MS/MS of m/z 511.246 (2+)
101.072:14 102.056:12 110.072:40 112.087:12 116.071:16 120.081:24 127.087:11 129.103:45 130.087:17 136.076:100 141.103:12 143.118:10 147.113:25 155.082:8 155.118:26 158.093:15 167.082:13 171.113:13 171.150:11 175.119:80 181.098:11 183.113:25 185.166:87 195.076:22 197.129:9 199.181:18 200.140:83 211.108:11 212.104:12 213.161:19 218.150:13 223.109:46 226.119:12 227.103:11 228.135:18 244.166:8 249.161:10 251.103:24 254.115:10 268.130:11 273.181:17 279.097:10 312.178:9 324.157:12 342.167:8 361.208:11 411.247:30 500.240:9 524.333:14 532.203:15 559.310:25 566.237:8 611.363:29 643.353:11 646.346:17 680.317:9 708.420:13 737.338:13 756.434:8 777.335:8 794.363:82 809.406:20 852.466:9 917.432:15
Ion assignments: 136.076 Imm-Y | 200.140 a(2) | 794.363 y(7) | 175.119 y(1) | 228.135 b(2) | 158.093 y(1)-NH3 | 737.338 y(6) | 112.087 Imm-R-NH3 | 212.104 internal-GGP | 268.130 b(3)-NH3 | 211.108 b(2)-NH3 | 680.317 y(5) | 566.237 y(4)-NH3 | 777.335 y(7)-NH3
Sequence: NLGGPNYMR [secure, 99%]
PTMs: none
Calculated monoisotopic mass: 1020.4811 Da
Intensity explained: 34%
Cleavages seen: 4 of 8
Species: Neurospora crassa

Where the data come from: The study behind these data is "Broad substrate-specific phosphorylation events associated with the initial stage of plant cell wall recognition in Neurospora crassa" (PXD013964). Organism: Neurospora crassa. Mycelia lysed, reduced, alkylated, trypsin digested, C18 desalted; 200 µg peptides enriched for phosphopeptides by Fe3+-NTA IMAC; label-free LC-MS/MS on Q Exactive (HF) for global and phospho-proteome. Sample details: strain: FGSC 2489; genotype: wild type; medium: Vogel's salts, pre-grown on 2% sucrose; treatment: cellobiose; dose: 0.5%; time: 2 minute. The protease used was trypsin.